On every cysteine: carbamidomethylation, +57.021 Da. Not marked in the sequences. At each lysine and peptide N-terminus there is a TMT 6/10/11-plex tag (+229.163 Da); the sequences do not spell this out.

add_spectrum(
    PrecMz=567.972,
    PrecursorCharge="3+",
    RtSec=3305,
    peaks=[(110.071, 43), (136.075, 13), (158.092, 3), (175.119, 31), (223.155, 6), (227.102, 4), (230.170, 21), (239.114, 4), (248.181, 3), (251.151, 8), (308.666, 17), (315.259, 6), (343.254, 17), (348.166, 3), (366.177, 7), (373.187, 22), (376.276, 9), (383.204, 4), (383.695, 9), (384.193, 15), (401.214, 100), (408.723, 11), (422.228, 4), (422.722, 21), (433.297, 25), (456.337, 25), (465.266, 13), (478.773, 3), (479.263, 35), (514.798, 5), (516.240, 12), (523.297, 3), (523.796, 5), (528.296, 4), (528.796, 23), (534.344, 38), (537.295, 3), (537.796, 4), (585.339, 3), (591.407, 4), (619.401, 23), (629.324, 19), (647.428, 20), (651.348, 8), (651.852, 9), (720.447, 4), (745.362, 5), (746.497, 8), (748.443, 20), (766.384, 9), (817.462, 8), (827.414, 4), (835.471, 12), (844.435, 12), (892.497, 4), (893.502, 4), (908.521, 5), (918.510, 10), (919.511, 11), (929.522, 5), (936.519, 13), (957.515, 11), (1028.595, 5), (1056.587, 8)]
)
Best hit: ILYESTHLDPER
Assignment confidence: 0.99
Modifications: only the fixed ones
Elemental formula: C73[13C]4H121N18[15N]O24
Protein match: Cytochrome c oxidase assembly protein COX20, mitochondrial (Cox20, Q9D7J4)
Position in protein: 98-109
Precursor neutral mass: 1700.894 Da
Annotated peaks:
imm(H): 110.071
imm(Y): 136.075
y1-17: 158.092
y1: 175.119
int(HL-28): 223.155
int(PE): 227.102
intact tag: 230.170
int(TH): 239.114
int(HL): 251.151
a1: 315.259
b1: 343.254
int(HLD): 366.177
y3-18: 383.204
y6^2: 383.695
y3: 401.214
b2: 456.337
y4: 516.240
b7^2: 537.295
b7^2 M+1: 537.796
a3: 591.407
b3: 619.401
y5: 629.324
b9^2: 651.348
b9^2 M+1: 651.852
a4: 720.447
b4: 748.443
y6: 766.384
b5-18: 817.462
b5: 835.471
b6-18: 918.510
b6-18 M+1: 919.511
b6: 936.519

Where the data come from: Species in the dataset: Homo sapiens and Mus musculus. Sample details: method: TMT isobaric labelling, high pH reversed-phase fractionation, nanoLC-MS/MS DDA; fraction: fraction 10. Proteins were digested with trypsin. Fragmentation mode: HCD.